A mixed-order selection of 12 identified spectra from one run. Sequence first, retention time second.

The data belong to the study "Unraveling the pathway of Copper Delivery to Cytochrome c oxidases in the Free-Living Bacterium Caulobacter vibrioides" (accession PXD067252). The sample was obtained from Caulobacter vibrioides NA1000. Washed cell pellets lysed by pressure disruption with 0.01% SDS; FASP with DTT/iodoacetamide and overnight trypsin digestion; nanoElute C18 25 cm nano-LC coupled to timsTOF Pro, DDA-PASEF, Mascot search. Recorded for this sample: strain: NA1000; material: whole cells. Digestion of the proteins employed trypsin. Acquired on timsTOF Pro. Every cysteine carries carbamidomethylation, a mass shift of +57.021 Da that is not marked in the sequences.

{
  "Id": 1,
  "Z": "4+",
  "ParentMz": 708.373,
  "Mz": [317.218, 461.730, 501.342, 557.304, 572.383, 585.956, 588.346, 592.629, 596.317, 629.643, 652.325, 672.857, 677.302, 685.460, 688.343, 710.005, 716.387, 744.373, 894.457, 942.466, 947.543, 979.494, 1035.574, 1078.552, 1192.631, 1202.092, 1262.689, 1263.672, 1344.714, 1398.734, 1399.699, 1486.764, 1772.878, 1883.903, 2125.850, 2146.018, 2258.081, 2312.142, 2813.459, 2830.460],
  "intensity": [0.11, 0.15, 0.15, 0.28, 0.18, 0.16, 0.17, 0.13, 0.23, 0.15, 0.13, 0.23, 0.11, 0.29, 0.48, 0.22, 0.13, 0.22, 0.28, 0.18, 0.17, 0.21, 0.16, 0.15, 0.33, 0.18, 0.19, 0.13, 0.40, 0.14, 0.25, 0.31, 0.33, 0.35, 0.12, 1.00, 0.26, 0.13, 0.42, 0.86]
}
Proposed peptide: IRETGMPHGVIAHSPDGQFDLAALVAK, probability 0.99
Fragment annotation: y3 317.22, y5 501.34, y6 572.38, y7 685.46, y9 947.54, y13 1344.71, y13^2+ 672.86, y14^2+ 716.39, b5 557.30, b6 688.34, b8^2+ 461.73, b9 979.49, b10 1078.55, b11^2+ 596.32, b12 1262.69, b13 1399.70, b14 1486.76, b17^3+ 585.96, b18 1883.90, b18^2+ 942.47, b20 2146.02, b22-H2O 2312.14, p 2830.46
Retention time: 42.3 min

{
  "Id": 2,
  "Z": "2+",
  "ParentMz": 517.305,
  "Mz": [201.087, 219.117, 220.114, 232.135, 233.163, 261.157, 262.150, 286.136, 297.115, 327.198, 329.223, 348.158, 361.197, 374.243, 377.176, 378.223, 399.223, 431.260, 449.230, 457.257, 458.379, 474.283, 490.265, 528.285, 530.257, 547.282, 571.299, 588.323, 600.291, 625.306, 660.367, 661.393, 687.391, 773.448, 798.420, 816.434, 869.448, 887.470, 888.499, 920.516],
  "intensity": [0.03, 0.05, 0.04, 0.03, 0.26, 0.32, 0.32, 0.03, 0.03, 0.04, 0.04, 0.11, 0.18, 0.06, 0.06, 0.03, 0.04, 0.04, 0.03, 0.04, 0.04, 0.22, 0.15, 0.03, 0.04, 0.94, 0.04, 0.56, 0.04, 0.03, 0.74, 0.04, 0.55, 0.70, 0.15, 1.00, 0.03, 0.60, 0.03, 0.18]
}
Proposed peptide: LFLLGIDSR, probability 0.99
Fragment annotation: y2 262.15, y3 377.18, y4 490.27, y5 547.28, y6 660.37, y7 773.45, y8 920.52, b2 261.16, b3 374.24, y5-NH3 530.26, y7-H2O^2+ 378.22, a2 233.16, LGID internal 399.22
Retention time: 42.1 min

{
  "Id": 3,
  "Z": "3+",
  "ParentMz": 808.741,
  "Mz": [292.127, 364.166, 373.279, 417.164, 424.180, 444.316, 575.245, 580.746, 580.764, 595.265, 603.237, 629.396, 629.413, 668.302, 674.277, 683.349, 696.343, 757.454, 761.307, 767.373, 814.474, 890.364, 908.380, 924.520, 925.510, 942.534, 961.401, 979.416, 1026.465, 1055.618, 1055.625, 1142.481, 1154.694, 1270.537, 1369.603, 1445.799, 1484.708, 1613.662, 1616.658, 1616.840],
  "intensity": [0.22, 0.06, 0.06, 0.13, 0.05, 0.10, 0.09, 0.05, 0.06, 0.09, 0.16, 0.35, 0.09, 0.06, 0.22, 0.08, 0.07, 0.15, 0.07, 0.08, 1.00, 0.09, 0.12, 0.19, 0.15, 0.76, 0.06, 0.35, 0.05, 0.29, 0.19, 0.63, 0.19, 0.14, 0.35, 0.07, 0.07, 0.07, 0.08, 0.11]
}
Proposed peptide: TAEDWASFAYQVLQGQGQAIIK, probability 0.99
Fragment annotation: y3 373.28, y4 444.32, y6 629.40, y7 757.45, y8 814.47, y9 942.53, y10 1055.62, y11 1154.69, y13 1445.80, b4 417.16, b5 603.24, b6 674.28, b7 761.31, b8 908.38, b9 979.42, b10 1142.48, b11 1270.54, b12 1369.60, y9-NH3 925.51, b8-H2O 890.36, b9-H2O 961.40, a5 575.25, YQ internal 292.13
Retention time: 45.8 min

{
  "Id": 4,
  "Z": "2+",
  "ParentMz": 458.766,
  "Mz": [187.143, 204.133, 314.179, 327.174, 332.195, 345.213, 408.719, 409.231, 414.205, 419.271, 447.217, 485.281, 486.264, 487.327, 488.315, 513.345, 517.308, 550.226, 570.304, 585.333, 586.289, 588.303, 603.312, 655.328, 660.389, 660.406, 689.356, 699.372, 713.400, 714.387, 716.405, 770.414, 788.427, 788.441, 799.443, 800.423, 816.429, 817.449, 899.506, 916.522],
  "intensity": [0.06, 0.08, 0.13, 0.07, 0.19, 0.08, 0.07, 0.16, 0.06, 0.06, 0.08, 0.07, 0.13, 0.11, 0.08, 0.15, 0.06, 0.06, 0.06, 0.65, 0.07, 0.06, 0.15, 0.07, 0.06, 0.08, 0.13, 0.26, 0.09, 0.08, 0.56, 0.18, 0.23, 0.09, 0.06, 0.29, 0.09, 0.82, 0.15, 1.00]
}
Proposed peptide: VTLRDQGK, probability 0.99
Fragment annotation: y2 204.13, y3 332.20, y4 447.22, y5 603.31, y6 716.41, y7 817.45, y7^2+ 409.23, b5 585.33, b6 713.40, b7 770.41, y3-H2O 314.18, y5-NH3 586.29, y6-NH3 699.37, y7-H2O 799.44, y7-NH3 800.42, p 916.52, TLRD internal 486.26
Retention time: 12.5 min

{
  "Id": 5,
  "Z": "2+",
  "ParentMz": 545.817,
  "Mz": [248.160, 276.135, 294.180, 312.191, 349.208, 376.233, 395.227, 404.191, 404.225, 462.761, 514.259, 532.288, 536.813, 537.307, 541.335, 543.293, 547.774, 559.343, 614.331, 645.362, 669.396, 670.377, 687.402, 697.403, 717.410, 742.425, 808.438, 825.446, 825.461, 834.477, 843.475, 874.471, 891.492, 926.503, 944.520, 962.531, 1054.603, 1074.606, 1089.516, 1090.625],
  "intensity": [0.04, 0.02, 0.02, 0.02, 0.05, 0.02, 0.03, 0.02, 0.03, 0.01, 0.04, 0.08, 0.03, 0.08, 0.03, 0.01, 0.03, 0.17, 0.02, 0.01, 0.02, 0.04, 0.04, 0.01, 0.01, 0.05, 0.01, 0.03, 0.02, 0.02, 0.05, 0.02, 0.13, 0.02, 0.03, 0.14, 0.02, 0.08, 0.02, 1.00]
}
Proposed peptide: KAGFQPLTTK, probability 0.99
Fragment annotation: y2 248.16, y3 349.21, y5 559.34, y6 687.40, y7 834.48, y8 891.49, y9 962.53, b4 404.23, b5 532.29, b7 742.43, b8 843.48, b9 944.52, y5-H2O 541.34, y6-H2O 669.40, y6-NH3 670.38, y8-NH3 874.47, b8-H2O 825.46, b9-H2O 926.50, a4 376.23, p-H2O^2+ 536.81, p-NH3^2+ 537.31, p 1090.63, FQ internal 276.14, PLT-H2O internal 294.18, PLT internal 312.19, AGFQ internal 404.19
Retention time: 21.5 min

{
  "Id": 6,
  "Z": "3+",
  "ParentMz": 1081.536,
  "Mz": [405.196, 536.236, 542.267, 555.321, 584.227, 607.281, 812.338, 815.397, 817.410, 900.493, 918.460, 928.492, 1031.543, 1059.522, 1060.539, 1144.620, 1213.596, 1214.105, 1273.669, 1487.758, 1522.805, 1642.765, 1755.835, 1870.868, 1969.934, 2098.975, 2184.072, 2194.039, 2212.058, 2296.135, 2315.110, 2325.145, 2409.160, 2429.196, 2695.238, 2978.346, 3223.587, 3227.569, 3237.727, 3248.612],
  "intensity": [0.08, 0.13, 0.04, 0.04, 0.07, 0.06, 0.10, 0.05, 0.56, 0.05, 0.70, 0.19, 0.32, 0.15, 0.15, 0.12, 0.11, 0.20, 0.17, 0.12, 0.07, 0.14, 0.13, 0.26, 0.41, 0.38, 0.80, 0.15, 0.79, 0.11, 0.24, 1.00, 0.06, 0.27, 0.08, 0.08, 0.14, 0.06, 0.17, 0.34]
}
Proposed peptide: LREGVEMIMPGDNAELDVELITPIAMEEK, probability 0.99
Fragment annotation: y3 405.20, y4 536.24, y5 607.28, y7 817.41, y8 918.46, y9 1031.54, y10 1144.62, y11 1273.67, y13 1487.76, y20 2184.07, y21 2315.11, b5 555.32, b7 815.40, b8 928.49, b9 1059.52, b11 1213.60, b15 1642.77, b16 1755.84, b17 1870.87, b18 1969.93, b19 2098.98, b20 2212.06, b21 2325.15, b20-H2O 2194.04, b22-NH3 2409.16, a8 900.49, PIAME internal 542.27, PGDNAE internal 584.23
Retention time: 45.7 min

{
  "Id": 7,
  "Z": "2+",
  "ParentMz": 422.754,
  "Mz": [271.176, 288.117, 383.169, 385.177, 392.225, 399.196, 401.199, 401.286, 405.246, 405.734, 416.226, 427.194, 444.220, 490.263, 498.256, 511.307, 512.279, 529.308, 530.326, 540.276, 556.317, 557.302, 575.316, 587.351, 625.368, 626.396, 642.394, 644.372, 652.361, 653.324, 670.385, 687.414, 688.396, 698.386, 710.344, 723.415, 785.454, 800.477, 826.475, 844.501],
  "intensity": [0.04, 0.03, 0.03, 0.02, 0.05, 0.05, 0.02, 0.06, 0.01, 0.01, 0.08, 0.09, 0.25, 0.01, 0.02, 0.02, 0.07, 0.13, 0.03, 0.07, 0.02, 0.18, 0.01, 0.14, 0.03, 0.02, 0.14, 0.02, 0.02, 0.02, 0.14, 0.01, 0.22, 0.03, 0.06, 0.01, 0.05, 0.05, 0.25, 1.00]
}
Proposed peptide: RTGEILR, probability 0.99
Fragment annotation: y3 401.29, y4 530.33, y5 587.35, y6 688.40, b4 444.22, b5 557.30, b6 670.39, y2-NH3 271.18, b4-NH3 427.19, b5-NH3 540.28, a4 416.23, a5 529.31, a6 642.39, p 844.50, TGE internal 288.12, TGEI internal 401.20
Retention time: 15.4 min

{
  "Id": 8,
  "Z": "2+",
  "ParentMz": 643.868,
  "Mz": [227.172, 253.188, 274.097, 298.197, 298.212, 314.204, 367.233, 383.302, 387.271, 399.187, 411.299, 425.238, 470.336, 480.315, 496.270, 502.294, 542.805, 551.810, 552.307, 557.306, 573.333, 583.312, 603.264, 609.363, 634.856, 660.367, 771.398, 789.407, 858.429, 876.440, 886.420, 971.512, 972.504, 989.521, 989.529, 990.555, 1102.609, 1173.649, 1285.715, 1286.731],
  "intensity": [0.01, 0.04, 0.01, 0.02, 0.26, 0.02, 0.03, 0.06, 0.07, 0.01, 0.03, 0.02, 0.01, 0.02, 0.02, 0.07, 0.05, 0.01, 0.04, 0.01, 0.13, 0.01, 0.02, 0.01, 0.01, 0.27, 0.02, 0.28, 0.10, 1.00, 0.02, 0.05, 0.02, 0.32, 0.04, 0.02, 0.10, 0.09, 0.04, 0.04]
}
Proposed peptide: IALLSESADLVR, probability 0.99
Fragment annotation: y3 387.27, y4 502.29, y5 573.33, y6 660.37, y7 789.41, y8 876.44, y9 989.53, y10 1102.61, y10^2+ 551.81, y11 1173.65, b3 298.21, b4 411.30, y7-H2O 771.40, y8-H2O 858.43, y9-H2O 971.51, y9-NH3 972.50, y10-H2O^2+ 542.81, b5-H2O 480.32, b6-H2O 609.36, a4 383.30, p-H2O^2+ 634.86, p 1286.73
Retention time: 39.1 min

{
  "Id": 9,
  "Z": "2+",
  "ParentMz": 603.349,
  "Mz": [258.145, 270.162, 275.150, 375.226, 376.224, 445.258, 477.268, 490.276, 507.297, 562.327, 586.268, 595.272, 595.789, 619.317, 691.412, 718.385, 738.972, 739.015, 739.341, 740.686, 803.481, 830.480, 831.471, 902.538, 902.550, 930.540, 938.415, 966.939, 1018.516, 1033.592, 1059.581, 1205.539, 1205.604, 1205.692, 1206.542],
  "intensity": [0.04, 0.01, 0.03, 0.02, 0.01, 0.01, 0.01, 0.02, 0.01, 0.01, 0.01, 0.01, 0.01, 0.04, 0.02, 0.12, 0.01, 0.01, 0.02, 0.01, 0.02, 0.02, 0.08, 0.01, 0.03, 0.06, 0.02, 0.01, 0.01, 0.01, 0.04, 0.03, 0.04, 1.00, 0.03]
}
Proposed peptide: RYGIEVIVEK, probability 0.99
Fragment annotation: y3 375.23, b4 490.28, b5 619.32, b6 718.39, b7 831.47, b8 930.54, b9 1059.58, y2-H2O 258.15, a7 803.48, a8 902.54, p 1205.69
Retention time: 31.0 min

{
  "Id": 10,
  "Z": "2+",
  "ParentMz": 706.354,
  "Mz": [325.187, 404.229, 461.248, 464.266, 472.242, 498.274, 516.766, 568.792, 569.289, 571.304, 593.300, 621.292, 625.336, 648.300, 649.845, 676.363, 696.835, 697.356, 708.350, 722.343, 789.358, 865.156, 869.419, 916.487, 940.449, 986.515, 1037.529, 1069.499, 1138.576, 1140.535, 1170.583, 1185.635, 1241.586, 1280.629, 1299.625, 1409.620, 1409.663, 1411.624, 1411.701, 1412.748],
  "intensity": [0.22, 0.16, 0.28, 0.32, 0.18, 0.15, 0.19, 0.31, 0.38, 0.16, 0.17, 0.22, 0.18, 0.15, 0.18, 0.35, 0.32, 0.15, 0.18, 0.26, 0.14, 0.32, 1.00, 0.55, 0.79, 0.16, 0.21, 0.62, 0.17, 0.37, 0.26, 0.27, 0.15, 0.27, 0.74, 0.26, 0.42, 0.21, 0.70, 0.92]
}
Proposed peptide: VATAEAFEEAFAR, probability 0.90
Fragment annotation: y4 464.27, y5 593.30, y6 722.34, y7 869.42, y8 940.45, y9 1069.50, y10 1140.54, y11 1241.59, y11^2+ 621.29, b5 472.24, y12-NH3^2+ 648.30, b4-H2O 325.19
Retention time: 38.2 min

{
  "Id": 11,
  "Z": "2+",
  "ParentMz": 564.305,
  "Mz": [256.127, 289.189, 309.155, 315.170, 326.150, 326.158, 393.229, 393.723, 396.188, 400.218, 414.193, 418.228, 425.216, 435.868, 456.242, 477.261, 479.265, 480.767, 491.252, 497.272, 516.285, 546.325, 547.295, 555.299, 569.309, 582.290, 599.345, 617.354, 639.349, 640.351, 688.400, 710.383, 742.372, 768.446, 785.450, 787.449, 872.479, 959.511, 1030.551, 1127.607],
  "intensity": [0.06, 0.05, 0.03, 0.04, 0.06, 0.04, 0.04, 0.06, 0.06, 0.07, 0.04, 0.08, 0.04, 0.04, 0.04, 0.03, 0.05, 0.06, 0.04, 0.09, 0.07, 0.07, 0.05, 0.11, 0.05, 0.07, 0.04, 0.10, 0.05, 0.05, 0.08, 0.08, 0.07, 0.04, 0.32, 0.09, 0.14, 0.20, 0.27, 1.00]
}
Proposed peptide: PASSPAAKEAAK, probability 0.99
Fragment annotation: y3 289.19, y4 418.23, y5 546.33, y6 617.35, y7 688.40, y8 785.45, y8^2+ 393.23, y9 872.48, y10 959.51, y11 1030.55, b3 256.13, b7 582.29, b8 710.38, b11^2+ 491.25, y4-H2O 400.22, y6-H2O 599.35, p-H2O^2+ 555.30, p 1127.61, PAAKE internal 497.27
Retention time: 10.6 min

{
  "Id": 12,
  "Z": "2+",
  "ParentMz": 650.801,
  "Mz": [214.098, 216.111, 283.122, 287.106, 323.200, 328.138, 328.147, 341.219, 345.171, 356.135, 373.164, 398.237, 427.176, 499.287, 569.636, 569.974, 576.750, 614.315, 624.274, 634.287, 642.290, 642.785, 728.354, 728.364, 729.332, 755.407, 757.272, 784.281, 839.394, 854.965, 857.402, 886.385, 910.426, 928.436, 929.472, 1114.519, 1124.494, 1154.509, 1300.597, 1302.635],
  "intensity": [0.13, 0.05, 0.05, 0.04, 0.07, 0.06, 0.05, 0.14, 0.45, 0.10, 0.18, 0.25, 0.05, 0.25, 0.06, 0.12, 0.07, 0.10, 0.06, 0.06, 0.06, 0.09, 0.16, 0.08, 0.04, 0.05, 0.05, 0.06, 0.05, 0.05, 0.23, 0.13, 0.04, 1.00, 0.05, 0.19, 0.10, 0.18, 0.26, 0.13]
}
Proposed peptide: WWAENDTGPPK, probability 0.99
Fragment annotation: y3 341.22, y4 398.24, y5 499.29, y6 614.32, y7 728.35, y8 857.40, y9 928.44, y10 1114.52, b2 373.16, y8-H2O 839.39, y9-H2O 910.43, a2 345.17, p-NH3^2+ 642.29, p 1300.60
Retention time: 29.4 min